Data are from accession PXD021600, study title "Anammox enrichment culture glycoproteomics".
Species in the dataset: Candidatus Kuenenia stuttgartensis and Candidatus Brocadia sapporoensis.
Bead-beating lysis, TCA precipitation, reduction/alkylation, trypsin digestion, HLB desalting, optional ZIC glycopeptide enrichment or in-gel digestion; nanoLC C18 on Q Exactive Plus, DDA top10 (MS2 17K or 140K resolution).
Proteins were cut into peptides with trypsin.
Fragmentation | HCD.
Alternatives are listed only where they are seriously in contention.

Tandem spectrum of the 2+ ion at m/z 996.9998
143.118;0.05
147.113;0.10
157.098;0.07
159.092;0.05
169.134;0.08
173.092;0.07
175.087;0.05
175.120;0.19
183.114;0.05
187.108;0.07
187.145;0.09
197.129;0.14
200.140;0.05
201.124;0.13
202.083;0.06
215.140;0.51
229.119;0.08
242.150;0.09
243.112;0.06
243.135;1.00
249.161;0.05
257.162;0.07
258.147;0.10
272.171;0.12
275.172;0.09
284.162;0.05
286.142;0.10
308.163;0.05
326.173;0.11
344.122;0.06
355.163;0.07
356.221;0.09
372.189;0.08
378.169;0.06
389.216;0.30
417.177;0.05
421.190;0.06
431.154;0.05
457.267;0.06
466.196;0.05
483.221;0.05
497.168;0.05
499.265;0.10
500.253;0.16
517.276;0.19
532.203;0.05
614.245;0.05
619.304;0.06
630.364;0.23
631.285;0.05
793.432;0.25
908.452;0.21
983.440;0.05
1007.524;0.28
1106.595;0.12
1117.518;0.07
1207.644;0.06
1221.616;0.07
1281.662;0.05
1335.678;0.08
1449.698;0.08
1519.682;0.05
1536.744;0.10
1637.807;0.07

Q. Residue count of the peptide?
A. Number of residues: 17.

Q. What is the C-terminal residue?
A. Lysine [K].

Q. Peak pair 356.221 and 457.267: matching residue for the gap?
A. The spacing of 101.046 matches threonine (T), whose residue mass is 101.048.

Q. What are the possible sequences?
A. IEITSNNDVVDYLQNQK, 99%

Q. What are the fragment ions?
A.
mz,ion
147.113,y1
202.083,internal-SN
215.140,a2
242.150,internal-LQ
243.112,internal-QN
243.135,b2
257.162,y2-H2O
258.147,y2-NH3
275.172,y2
344.122,internal-NND
356.221,b3
372.189,y3-NH3
378.169,internal-VDY
389.216,y3
417.177,internal-TSNN
431.154,internal-SNND
457.267,b4
499.265,y4-H2O
500.253,y4-NH3
517.276,y4
630.364,y5
793.432,y6
908.452,y7
1007.524,y8
1106.595,y9
1221.616,y10
1335.678,y11
1449.698,y12
1519.682,y13-NH3
1536.744,y13
1637.807,y14